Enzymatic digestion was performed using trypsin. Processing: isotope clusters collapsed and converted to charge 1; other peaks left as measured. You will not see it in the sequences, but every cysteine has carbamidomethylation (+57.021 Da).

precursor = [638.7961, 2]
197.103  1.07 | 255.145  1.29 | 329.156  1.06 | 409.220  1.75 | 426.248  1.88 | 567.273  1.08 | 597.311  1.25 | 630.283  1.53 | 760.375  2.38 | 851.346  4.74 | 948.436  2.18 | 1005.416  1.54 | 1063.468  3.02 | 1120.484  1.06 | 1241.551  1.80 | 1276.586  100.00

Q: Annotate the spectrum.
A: 426.248 -> y4, 597.311 -> y6, 760.375 -> y7, 948.436 -> y9, 1063.468 -> y10, 329.156 -> b3, 851.346 -> b8, 1005.416 -> b10, 255.145 -> y2-NH3, 409.220 -> y4-NH3, 197.103 -> b2-NH3, 630.283 -> precursor-NH3++, 1276.586 -> precursor

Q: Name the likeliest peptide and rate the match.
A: GRDGMYGNPGPR
ID confidence: 0.99

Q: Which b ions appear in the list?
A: b3, b8 and b10.